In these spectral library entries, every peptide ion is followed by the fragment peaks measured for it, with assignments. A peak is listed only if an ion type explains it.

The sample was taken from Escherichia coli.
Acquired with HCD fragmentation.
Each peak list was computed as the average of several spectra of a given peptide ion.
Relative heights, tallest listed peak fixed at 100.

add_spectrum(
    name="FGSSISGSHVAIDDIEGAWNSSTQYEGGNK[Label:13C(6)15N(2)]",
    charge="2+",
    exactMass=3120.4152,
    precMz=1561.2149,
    peaks=[(101.071, 14, "immonium Q"), (110.071, 55, "immonium H"), (120.081, 44, "immonium F"), (136.075, 28, "immonium Y"), (137.116, 79, "y1-H2O"), (155.127, 20, "y1"), (159.091, 31, "immonium W"), (185.127, 18, "internal-AI"), (205.097, 16, "b2"), (209.139, 14, "internal-HV-CO"), (212.102, 9, "internal-TQ-H2O"), (225.098, 12, "internal-SH"), (230.113, 15, "internal-TQ"), (237.134, 14, "internal-HV"), (252.143, 14, "y2-NH3"), (269.169, 23, "y2"), (274.118, 10, "b3-H2O"), (282.119, 13, "internal-GSH"), (292.128, 14, "b3"), (293.112, 13, "internal-YE"), (326.190, 19, "y3"), (361.150, 16, "b4-H2O"), (369.151, 14, "internal-SGSH"), (383.212, 100, "y4"), (494.244, 19, "y5-H2O"), (512.254, 48, "y5"), (675.317, 60, "y6"), (785.364, 10, "y7-H2O"), (786.349, 19, "y7-NH3"), (803.368, 11, "y7"), (832.393, 38, "a9"), (842.377, 36, "b9-H2O"), (860.387, 62, "b9"), (904.423, 21, "y8"), (931.462, 34, "a10"), (941.445, 9, "b10-H2O"), (959.456, 43, "b10"), (991.456, 17, "y9"), (1030.493, 33, "b11"), (1078.485, 19, "y10"), (1143.579, 11, "b12"), (1192.529, 13, "y11"), (1373.627, 12, "b14")]
)
Estimated probability: 0.99